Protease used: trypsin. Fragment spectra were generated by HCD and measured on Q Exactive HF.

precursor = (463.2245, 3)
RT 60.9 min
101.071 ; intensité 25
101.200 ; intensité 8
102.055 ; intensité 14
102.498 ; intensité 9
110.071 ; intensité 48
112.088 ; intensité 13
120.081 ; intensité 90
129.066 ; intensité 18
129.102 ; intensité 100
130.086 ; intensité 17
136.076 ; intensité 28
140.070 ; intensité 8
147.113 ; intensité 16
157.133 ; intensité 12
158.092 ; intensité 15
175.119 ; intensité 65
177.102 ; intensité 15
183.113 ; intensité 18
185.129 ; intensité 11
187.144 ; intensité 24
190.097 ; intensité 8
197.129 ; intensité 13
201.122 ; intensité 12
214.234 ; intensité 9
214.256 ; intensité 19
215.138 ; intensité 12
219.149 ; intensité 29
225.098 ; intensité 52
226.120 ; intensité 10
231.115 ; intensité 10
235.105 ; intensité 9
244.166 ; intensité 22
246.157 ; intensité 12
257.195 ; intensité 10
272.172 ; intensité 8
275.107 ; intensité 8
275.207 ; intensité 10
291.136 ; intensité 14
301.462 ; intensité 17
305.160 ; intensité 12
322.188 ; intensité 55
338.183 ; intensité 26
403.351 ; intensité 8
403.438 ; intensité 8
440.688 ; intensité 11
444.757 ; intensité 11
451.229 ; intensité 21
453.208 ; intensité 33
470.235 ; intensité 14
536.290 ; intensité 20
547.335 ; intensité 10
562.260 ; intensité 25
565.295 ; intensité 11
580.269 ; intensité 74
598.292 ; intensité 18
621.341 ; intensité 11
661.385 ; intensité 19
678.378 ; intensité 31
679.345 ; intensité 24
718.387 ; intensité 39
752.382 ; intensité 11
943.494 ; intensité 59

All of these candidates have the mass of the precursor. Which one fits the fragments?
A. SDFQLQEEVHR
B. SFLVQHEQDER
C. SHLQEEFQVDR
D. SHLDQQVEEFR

Candidate D.

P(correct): 0.99
Fragment ions: 101.07 [imm Q], 102.06 [imm E], 110.07 [imm H], 112.09 [imm R-NH3], 120.08 [imm F], 158.09 [y(1)-NH3+], 175.12 [y(1)+], 225.10 [b(2)+], 226.12 [y(3)++], 291.14 [b(5)++], 305.16 [y(2)-NH3+], 322.19 [y(2)+], 338.18 [b(3)+], 451.23 [y(3)+], 453.21 [b(4)+], 562.26 [y(4)-H2O+], 580.27 [y(4)+], 679.35 [y(5)+]